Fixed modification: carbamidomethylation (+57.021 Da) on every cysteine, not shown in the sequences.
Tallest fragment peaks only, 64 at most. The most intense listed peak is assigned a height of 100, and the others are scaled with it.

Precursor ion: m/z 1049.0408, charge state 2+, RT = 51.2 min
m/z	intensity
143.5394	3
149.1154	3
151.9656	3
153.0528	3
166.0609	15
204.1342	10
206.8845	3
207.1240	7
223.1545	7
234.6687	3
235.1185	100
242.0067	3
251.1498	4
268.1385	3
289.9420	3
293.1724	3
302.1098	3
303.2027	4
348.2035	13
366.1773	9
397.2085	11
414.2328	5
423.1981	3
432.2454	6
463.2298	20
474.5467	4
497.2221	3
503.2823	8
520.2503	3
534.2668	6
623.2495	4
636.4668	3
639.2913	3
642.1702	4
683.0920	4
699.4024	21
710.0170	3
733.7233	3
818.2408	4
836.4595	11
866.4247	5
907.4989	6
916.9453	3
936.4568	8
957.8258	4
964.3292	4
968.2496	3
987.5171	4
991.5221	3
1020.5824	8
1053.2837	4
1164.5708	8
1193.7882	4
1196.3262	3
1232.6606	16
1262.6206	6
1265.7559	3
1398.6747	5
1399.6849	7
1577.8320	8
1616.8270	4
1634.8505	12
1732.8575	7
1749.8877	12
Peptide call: PHIN(deam)GPFTPDLAHPVAEVGK (99%)
Mods: deamidation on N4
Formula: C96H145N25O28
Theoretical neutral mass: 2096.0691 Da
Matched intensity: 68%
From protein: Aconitate hydratase, mitochondrial (ACO2, Q99798)
Residues: 347-366
Species: Homo sapiens
Stretches of unproven order: P1-H2, P6-T8, P9-D10, P14-V15, G19-K20
Peak identities: y2 (204.1342), a2 (207.1240), int. HI-CO (223.1545), b2 (235.1185), int. HI (251.1498), y3 (303.2027), b3 (348.2035), int. HIN(deam) (366.1773), int. PDLA (397.2085), y4-H2O (414.2328), int. HIN(deam)G (423.1981), y4 (432.2454), b4 (463.2298), y5 (503.2823), b5 (520.2503), int. PDLAH (534.2668), y7 (699.4024), y8 (836.4595), y9 (907.4989), y10 (1020.5824), y12 (1232.6606), b13 (1398.6747), b13 iso1 (1399.6849), y15 (1577.8320), y16 (1634.8505), y17-NH3 (1732.8575), y17 (1749.8877)

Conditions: The origin of the sample is Homo sapiens. Enzymatic digestion was performed using trypsin. Fragmentation used: HCD.